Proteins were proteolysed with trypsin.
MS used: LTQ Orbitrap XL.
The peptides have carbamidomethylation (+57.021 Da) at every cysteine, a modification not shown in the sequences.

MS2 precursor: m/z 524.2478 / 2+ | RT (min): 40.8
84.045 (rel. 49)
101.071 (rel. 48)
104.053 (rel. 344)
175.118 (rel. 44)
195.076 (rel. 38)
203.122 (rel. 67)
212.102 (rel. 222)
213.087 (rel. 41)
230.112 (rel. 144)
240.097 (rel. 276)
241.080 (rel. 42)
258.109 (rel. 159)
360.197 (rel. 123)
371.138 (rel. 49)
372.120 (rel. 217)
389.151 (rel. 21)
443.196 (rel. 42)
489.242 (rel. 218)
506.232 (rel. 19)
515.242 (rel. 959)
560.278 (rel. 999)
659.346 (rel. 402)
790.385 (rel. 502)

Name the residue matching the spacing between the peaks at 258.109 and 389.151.
The match is methionine (M): gap 131.042, residue mass 131.040.

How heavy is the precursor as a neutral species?
It comes to 1046.481 Da, via (m/z − 1.00728) × 2.

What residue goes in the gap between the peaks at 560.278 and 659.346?
The spacing of 99.068 matches valine (V), whose residue mass is 99.068.

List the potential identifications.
{"QEMVAENAR": "99%"}

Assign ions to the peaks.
{"y5+": 560.278, "parent-H2O++": 515.242, "y7+": 790.385, "y6+": 659.346, "immonium M": 104.053, "b2-H2O+": 240.097, "y4+": 489.242, "b3-NH3+": 372.120, "b2+": 258.109, "a2+": 230.112, "y3+": 360.197, "immonium E-H2O": 84.045, "b3-H2O+": 371.138, "a1+": 101.071, "y1+": 175.118, "b2-NH3+": 241.080, "b3+": 389.151}

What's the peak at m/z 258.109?
That peak, m/z 258.109, is b2+: the first 2 residues (QE), charge 1+.

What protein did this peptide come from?
Cysteine desulfurase IscS (iscS, Q88PK8), residues 261 to 269.

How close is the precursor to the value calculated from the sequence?
The mass error is -0.4 ppm, as the calculated m/z is 524.2480.